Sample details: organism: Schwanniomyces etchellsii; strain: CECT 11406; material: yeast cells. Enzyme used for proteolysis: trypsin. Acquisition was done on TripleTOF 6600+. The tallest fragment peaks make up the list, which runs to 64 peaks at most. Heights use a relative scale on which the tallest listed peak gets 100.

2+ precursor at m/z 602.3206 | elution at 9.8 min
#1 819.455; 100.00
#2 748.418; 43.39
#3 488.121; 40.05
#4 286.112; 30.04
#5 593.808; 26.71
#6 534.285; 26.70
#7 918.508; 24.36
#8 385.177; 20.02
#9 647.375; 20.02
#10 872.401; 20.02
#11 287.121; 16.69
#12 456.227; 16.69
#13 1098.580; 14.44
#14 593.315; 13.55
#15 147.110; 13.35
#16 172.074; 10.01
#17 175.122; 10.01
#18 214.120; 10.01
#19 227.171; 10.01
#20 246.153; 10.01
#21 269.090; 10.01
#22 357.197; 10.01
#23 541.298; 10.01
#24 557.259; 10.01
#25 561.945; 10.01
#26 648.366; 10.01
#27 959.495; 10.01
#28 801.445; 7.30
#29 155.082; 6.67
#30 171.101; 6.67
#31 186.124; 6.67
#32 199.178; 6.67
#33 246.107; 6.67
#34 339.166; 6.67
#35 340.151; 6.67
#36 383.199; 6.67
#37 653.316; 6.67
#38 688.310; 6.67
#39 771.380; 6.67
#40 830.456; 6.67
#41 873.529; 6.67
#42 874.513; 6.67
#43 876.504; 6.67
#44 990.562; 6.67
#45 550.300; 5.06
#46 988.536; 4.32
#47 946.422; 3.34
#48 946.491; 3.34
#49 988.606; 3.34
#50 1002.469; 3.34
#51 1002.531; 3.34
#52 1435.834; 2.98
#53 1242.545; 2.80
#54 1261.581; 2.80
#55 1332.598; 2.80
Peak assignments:
- 172.07: b2+
- 269.09: b3-NH3+
- 286.11: b3+
- 385.18: b4+
- 456.23: b5+
- 534.29: y5+
- 557.26: b6+
- 593.32: parent-H2O++
- 593.81: parent-NH3++
- 647.38: y6+
- 653.32: b7-NH3+
- 748.42: y7+
- 801.45: y8-H2O+
- 819.46: y8+
- 918.51: y9+
Possible peptides:
* NGNVATLSSNVK - high, 99%
Modified residues: none
Calculated mass: 1202.6255 Da
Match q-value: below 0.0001
Order not shown by the fragments: N1-G2, S8-K12